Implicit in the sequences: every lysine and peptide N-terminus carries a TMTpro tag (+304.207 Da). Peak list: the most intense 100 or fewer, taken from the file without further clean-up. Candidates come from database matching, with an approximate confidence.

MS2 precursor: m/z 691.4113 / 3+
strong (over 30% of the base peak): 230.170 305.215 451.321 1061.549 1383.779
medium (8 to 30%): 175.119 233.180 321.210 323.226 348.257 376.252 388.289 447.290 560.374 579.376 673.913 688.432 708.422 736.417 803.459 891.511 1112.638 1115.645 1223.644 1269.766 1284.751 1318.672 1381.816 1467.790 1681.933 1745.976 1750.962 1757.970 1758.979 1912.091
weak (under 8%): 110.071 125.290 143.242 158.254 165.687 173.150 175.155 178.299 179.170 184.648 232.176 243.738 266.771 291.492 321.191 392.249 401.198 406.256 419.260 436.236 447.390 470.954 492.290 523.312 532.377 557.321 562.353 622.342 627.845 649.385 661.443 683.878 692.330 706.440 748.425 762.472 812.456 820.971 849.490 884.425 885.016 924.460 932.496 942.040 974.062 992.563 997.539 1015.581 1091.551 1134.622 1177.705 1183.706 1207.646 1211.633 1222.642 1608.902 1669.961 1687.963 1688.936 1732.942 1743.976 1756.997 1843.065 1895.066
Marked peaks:
ion	m/z
y1	451.32
cleaved tag	305.22
b2	447.29
b5	803.46
b3	560.37
b1	376.25
y5	1269.77
y3	708.42
b4	688.43
a1	348.26
y2	579.38
y2-17	562.35
a3	532.38
y8-17	1608.90
b6	932.50
Match: AALQDEKEQK (prob. 0.99)
PTMs: only the fixed ones | Chemical formula: C72[13C]21H157N17[15N]6O28 | Mass error: +1.2 ppm | Intensity explained: 24% | Cleavages seen: 9 of 9 | Precursor neutral mass: 2071.212 Da | Residues the ladder does not order: none

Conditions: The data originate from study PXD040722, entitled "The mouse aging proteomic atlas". The sample was taken from Mus musculus. The sample: strain: C57BL/6J; genotype: wild type; mixed in run: ages 6, 15, 24 and 30 months. Peptides were generated by digestion with trypsin. Tandem mass spectra were obtained on Orbitrap Fusion Lumos.